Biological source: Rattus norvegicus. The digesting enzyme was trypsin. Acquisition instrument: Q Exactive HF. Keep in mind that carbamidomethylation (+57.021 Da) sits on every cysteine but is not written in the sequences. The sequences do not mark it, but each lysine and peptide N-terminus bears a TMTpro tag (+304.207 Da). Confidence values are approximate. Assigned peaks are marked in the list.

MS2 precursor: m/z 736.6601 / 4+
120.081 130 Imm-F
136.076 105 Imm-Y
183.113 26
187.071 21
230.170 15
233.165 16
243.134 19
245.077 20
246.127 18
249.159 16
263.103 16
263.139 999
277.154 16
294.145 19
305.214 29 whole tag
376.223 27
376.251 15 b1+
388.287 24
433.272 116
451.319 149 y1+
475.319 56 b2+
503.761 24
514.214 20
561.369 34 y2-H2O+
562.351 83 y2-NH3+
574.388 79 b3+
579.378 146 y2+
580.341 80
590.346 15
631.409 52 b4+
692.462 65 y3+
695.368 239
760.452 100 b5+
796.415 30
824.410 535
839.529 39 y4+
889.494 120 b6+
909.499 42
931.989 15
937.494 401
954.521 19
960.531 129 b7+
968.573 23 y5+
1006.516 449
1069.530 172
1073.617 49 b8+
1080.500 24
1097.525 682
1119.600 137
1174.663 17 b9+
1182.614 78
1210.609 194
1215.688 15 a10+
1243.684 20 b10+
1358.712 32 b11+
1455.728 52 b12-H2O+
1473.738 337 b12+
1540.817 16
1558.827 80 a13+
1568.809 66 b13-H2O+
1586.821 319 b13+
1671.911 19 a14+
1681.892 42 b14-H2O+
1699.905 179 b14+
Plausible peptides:
1) AVVGEEALTS[Dehydrated]DDLLYLEFLQK (prob. 50%)
2) AVVGEEALTSD[Dehydrated]DLLYLEFLQK (prob. 20%)
3) AVVGEEALTSDD[Dehydrated]LLYLEFLQK (prob. 10%)
4) AVVGEEALT[Dehydrated]SDDLLYLEFLQK (prob. 5%)
Same sequence; the site is what is uncertain.
From protein: V-type proton ATPase subunit B, brain isoform (Atp6v1b2, P62815)
Protein positions: 437-457
Protein's organism: Rattus norvegicus
Precursor neutral mass: 2942.611 Da